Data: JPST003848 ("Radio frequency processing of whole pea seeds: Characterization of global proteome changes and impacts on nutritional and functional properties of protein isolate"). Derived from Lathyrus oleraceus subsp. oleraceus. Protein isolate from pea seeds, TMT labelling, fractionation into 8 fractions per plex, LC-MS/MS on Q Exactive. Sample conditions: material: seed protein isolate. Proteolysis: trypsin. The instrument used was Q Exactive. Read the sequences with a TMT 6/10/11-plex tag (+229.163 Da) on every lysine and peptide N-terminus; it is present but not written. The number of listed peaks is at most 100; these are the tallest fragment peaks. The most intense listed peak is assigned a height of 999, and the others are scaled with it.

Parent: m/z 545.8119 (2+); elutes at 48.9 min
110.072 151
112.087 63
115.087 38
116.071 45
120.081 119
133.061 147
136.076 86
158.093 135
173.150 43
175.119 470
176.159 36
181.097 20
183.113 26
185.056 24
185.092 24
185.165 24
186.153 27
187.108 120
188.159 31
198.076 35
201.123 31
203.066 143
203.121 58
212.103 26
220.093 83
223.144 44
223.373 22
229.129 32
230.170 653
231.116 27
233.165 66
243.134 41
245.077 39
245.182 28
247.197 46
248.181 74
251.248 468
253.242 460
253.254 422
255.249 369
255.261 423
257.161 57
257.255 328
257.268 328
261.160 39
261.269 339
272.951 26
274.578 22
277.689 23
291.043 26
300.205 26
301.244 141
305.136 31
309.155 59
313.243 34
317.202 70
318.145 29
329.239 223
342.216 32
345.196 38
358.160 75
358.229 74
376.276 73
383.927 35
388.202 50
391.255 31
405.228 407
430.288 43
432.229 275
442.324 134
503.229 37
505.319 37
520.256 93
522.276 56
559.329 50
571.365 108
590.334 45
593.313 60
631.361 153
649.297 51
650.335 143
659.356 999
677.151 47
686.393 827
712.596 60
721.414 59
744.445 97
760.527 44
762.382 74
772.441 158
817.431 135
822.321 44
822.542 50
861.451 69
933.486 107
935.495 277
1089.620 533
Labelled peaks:
175.119	y1
405.228	y3
520.256	y4
649.297	y5
762.382	y6
329.239	b1
442.324	b2
571.365	b3
686.393	b4
817.431	b5
158.093	y1-NH3
257.161	y2-NH3
388.202	y3-NH3
503.229	y4-NH3
301.244	a1
358.160	LED internal
112.087	immonium R-NH3
230.170	tag ion
Candidate: VLEDMVR
Confidence: high, 99%
Lower-ranked matches: none close
PTMs: only the fixed ones
Formula: C44[13C]4H84N11[15N]O14S
Error: +3.4 ppm
Explained intensity: 29%
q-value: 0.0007
Precursor neutral mass: 1089.609 Da